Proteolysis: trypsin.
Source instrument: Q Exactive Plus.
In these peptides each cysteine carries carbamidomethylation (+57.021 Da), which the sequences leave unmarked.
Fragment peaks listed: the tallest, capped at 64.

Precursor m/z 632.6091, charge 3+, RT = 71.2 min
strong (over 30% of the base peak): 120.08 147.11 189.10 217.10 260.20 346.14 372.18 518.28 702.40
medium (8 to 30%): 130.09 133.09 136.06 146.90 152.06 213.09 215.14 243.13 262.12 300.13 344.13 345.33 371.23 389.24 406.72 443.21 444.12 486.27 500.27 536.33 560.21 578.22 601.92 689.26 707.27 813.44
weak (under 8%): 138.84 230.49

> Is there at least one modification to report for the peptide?
Yes. To report: phosphorylation on S1.

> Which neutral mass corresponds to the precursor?
A neutral mass of 1894.805 Da follows from (m/z − 1.00728) × 3.

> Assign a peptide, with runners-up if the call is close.
S[+79.9663]FEMTEFNQALEEIK (confidence 99%)

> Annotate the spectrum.
immonium F at 120.08, y6 at 702.40, b3-H3PO4 at 346.14, y4 at 518.28, y2 at 260.20, int. LEE at 372.18, y1 at 147.11, b2-H3PO4 at 217.10, b6-H3PO4 at 707.27, y7-NH3 at 813.44, y3 at 389.24, int. LE at 243.13, y3-H2O at 371.23, y4-H2O at 500.27, y1-NH3 at 130.09, b3 at 444.12, int. LE-CO at 215.14, int. FN at 262.12, b5-H3PO4 at 578.22, y7-H2O++ at 406.72